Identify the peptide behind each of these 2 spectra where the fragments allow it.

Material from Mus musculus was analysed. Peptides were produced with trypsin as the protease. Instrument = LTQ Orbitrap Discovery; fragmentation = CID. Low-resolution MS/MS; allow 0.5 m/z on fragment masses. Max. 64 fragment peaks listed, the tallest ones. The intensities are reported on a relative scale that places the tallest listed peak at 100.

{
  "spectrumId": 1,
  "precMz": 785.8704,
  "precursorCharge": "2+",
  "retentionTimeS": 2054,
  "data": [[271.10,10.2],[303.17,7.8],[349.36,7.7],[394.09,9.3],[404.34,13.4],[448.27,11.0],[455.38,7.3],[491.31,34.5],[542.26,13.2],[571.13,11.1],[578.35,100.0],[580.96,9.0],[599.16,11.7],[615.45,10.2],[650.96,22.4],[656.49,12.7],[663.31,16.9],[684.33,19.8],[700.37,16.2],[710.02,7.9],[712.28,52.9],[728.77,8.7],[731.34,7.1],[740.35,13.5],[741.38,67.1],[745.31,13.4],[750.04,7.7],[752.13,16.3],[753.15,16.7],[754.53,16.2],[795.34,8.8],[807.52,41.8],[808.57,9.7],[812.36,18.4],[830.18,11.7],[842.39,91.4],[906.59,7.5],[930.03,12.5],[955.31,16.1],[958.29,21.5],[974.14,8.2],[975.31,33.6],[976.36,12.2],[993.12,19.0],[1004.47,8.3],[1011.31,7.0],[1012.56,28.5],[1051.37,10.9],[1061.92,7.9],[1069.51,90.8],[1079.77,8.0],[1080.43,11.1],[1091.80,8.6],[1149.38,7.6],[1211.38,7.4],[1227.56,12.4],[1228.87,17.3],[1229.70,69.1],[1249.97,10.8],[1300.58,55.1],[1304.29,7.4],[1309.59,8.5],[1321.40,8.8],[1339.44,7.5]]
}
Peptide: [Carbamidomethyl]-GGVAC[Carbamidomethyl]GGLTYSSTAGR
Match confidence: 70%
Peak assignments:
- 271.10: b3
- 303.17: y3
- 404.34: y4
- 491.31: y5
- 542.26: b6-NH3
- 578.35: y6
- 615.45: y12++
- 650.96: y13++
- 700.37: y14++
- 741.38: y7
- 812.36: b9-H2O
- 842.39: y8
- 1012.56: y10
- 1069.51: y11
- 1080.43: b11
- 1229.70: y12
- 1300.58: y13

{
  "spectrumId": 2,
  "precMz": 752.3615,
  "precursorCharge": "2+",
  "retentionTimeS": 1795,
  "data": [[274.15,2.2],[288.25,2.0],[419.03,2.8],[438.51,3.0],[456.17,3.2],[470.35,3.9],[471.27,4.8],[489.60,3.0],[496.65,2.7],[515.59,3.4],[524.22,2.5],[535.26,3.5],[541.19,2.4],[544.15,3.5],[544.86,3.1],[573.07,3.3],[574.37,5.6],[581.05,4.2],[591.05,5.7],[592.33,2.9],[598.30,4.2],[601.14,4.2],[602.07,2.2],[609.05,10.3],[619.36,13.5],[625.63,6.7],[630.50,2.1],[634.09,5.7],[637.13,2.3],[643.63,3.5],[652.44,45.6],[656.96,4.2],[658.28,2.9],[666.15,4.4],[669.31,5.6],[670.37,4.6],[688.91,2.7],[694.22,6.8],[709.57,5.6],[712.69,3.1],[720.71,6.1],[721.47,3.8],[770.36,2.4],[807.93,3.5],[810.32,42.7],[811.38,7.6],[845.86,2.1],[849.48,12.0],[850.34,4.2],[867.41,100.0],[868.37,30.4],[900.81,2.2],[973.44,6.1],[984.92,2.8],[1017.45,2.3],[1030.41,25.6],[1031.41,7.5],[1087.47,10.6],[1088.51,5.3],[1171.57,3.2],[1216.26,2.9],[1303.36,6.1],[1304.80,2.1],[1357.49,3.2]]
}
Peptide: SLSEGYPTAQHE[Carbamidomethyl]K
Match confidence: 50%
Alternatives: SLSEGYPTAQH[Carbamidomethyl]EK - 35%
These differ only in where the modification sits.
From protein: Very long-chain specific acyl-CoA dehydrogenase, mitochondrial (Acadvl, P50544)
Residues: 589-601
Protein's organism: Mus musculus
Peak assignments for the first candidate:
- 288.25: b3
- 456.17: b5-H2O
- 598.30: y4
- 609.05: y10++
- 619.36: b6-H2O
- 652.44: y11++
- 669.31: y5
- 770.36: y6
- 849.48: y7-H2O
- 867.41: y7
- 868.37: y7 isotope
- 1017.45: b10-NH3
- 1030.41: y8
- 1031.41: y8 isotope
- 1087.47: y9
- 1088.51: y9 isotope
- 1171.57: b11
- 1357.49: b12